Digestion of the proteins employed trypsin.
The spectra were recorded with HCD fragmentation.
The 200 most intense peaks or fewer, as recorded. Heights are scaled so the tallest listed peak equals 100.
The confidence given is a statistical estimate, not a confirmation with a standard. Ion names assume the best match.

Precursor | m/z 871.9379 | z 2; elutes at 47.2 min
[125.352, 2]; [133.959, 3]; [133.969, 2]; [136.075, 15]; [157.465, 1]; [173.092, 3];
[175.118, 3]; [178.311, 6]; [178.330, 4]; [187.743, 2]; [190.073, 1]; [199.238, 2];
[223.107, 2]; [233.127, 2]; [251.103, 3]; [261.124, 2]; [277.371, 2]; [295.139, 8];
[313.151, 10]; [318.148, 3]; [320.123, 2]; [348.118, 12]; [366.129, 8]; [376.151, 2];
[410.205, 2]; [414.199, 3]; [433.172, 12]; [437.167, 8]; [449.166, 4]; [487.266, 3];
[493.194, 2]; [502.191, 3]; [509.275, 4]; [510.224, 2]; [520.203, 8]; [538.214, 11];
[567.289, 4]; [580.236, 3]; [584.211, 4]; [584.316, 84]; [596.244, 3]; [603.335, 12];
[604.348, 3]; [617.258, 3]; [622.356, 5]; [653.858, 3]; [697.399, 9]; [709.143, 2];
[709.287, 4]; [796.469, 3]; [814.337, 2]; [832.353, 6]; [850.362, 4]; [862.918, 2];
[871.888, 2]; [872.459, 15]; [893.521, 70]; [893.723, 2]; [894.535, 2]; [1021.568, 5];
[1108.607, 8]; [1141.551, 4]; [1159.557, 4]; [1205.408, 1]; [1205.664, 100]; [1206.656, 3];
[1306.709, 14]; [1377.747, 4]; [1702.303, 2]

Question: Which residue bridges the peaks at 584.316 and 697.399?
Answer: Observed difference: 113.083. Matching residue: leucine or isoleucine (L/I). Residue mass: 113.084.

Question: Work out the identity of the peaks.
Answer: 175.118: y1 +R, 487.266: y4 +PSQ, 584.316: y5 +P, 697.399: y6 +L, 796.469: y7 +V, 893.521: y8 +P, 1108.607: y10 +SQ, 1205.664: y11 +P, 603.335: y11^2, 1306.709: y12 +T, 653.858: y12^2, 1377.747: y13 +A, 366.129: b3 +DSY, 437.167: b4 +A, 538.214: b5 +T, 850.362: b8 +PSQ, 1159.557: b11 +PVL, 567.289: y5-NH3, 348.118: b3-H2O, 520.203: b5-H2O, 617.258: b6-H2O, 832.353: b8-H2O, 1141.551: b11-H2O, 173.092: AT internal, 223.107: SY-CO internal, 251.103: SY internal, 295.139: PSQ-H2O internal, 313.151: PSQ internal, 410.205: PSQP internal, 414.199: TPSQ internal, 509.275: PSQPV internal, 622.356: PSQPVL internal, 136.075: Y immonium

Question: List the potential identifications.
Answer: DSYATPSQPVLPPSQR
Chance of being right: 0.99
Not ruled out: none

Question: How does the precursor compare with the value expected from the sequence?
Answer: The m/z calculates to 871.9390, so the error is -1.3 ppm.